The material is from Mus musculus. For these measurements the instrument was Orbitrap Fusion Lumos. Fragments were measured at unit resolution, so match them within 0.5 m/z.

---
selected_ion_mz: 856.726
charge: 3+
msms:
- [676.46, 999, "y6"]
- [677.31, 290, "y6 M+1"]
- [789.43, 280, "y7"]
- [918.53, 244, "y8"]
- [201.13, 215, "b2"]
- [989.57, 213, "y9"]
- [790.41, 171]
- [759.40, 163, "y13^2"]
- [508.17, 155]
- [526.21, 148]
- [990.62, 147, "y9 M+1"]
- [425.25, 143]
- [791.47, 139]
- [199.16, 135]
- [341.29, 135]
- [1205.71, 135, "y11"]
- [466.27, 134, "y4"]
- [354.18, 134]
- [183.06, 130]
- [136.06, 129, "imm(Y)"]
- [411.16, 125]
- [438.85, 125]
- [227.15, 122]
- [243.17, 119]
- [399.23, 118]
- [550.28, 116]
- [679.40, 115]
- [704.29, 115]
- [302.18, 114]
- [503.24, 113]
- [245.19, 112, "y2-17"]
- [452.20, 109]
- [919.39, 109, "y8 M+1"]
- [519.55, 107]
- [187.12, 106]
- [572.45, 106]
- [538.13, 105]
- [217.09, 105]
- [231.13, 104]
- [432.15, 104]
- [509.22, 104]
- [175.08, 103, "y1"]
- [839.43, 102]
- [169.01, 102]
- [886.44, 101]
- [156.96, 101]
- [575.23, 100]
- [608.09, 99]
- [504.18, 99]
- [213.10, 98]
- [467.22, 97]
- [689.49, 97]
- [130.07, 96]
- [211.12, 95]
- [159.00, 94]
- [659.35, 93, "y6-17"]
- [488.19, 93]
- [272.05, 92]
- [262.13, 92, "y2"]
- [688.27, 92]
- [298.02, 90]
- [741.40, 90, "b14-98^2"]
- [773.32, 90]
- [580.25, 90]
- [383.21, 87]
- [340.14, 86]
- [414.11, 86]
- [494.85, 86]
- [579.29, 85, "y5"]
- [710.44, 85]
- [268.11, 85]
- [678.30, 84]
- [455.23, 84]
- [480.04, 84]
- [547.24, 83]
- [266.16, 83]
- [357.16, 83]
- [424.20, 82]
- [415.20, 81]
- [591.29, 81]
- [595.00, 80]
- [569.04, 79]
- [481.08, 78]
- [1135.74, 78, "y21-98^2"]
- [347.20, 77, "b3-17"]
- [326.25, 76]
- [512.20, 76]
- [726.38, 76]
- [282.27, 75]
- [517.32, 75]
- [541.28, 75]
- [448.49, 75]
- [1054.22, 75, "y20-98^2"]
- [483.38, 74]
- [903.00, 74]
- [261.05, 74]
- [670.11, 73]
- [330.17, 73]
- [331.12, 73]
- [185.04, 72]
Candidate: LSYASAESLET(ph)MSEAELPLGFSR, 40% / LSYAS(ph)AESLETMSEAELPLGFSR, 30% / LSYASAES(ph)LETMSEAELPLGFSR, 15% / LS(ph)YASAESLETMSEAELPLGFSR, 10%
Too few site-determining ions to place the modification firmly.
Source protein: SRC kinase signaling inhibitor 1 (Srcin1, Q9QWI6); Location: 204-226; Organism: Mus musculus; Measured neutral mass: 2567.156 Da